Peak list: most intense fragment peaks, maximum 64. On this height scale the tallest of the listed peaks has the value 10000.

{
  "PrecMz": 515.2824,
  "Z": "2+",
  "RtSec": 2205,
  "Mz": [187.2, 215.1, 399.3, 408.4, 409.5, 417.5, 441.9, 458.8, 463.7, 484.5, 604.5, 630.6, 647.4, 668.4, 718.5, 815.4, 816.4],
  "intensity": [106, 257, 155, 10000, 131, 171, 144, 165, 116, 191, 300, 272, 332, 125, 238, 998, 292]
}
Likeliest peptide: LTPAQKTAAE
Chance of being right: 0.99
Molecular formula: C44H76N12O16 | Calculated monoisotopic mass: 1028.5502 Da | Mass error: +0.0 ppm | Explained intensity: 89% | Bonds covered: 3 of 9 | Species: Schizosaccharomyces pombe | Precursor neutral mass: 1028.550 Da
Peaks accounted for:
* 187.2 = a2
* 215.1 = b2
* 408.4 = y8^2
* 630.6 = y6-NH3
* 647.4 = y6
* 718.5 = y7
* 815.4 = y8
* 816.4 = y8 M+1

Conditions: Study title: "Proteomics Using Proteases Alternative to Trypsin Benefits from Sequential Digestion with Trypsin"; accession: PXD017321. Material from Schizosaccharomyces pombe OY26 was analysed. Recorded for this sample: strain: oy26; material: whole cell lysate; extract: in-gel digest with GluC. The proteins were cleaved with Glu-C. Acquisition details: instrument LTQ Orbitrap Elite, fragmentation CID. Fragment tolerance: 0.5 m/z.